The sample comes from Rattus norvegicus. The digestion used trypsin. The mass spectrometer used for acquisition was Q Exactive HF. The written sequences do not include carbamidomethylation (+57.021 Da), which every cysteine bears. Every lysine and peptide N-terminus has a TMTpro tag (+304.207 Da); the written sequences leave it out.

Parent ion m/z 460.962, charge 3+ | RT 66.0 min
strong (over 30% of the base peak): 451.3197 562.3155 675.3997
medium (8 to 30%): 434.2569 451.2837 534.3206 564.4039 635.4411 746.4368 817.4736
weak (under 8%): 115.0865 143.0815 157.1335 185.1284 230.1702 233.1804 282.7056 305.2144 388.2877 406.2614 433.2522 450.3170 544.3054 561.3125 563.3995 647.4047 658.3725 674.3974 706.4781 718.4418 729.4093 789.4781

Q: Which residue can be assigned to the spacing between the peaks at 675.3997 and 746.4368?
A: The match is alanine (A): gap 71.0371, residue mass 71.0371.

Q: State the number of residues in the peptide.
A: Residues: 7.

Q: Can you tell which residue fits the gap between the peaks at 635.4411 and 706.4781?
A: A residue mass of 71.0371, that of alanine (A), matches the observed gap of 71.0370.

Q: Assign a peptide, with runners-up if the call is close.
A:
1) EQLAALK, probability 99%

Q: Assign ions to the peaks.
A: 115.0865: int. AA-CO, 143.0815: int. AA, 157.1335: int. LA-CO, 185.1284: int. LA, 282.7056: y_2²⁺, 305.2144: intact tag, 406.2614: a_1, 434.2569: b_1, 451.3197: y_1, 534.3206: a_2, 544.3054: b_2-H2O, 562.3155: b_2, 564.4039: y_2, 635.4411: y_3, 647.4047: a_3, 658.3725: b_3-NH3, 675.3997: b_3, 706.4781: y_4, 718.4418: a_4, 729.4093: b_4-NH3, 746.4368: b_4, 789.4781: a_5, 817.4736: b_5